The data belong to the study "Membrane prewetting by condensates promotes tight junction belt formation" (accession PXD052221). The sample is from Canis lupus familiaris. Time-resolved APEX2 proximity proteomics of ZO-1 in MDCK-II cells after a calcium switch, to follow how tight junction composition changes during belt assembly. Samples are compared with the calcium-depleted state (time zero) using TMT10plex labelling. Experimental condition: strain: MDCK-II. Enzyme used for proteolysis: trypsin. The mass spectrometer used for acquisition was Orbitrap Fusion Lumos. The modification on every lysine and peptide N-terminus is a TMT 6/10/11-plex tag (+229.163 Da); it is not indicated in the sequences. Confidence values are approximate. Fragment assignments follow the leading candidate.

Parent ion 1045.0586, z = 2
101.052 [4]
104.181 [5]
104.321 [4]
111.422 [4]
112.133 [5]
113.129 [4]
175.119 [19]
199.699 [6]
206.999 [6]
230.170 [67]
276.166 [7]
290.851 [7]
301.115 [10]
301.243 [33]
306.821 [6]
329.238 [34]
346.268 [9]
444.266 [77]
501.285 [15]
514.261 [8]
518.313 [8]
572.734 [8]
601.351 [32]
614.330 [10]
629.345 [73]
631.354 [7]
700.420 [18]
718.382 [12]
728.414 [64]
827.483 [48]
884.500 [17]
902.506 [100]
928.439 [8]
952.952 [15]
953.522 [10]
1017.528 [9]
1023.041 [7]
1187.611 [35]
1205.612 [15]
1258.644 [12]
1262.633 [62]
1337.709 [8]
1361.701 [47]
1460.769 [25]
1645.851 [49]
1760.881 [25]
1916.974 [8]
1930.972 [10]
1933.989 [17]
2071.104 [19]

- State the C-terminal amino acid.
  Arginine [R].

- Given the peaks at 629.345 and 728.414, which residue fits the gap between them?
  Gap of 99.069 observed, consistent with residue mass 99.068 for valine (V).

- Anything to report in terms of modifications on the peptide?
  No modifications to list.

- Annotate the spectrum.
  175.12 is y1 +R, 276.17 is y2 +T, 631.35 is y5 +NQL, 718.38 is y6 +S, 902.51 is y8 +AL, 1017.53 is y9 +D, 1205.61 is y11 +ST, 1262.63 is y12 +G, 1361.70 is y13 +V, 1460.77 is y14 +V, 1645.85 is y16 +GQ, 1760.88 is y17 +D, 329.24 is b1 +V, 444.27 is b2 +D, 501.29 is b3 +G, 629.35 is b4 +Q, 728.41 is b5 +V, 827.48 is b6 +V, 884.50 is b7 +G, 1187.61 is b10 +STD, 1258.64 is b11 +A, 614.33 is y5-NH3, 953.52 is b8-H2O, 301.24 is a1, 601.35 is a4, 700.42 is a5, 301.12 is internal-DGQ, 230.17 is cleaved tag

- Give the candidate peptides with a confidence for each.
    VDGQVVGSTDALSNQLTR, probability 0.99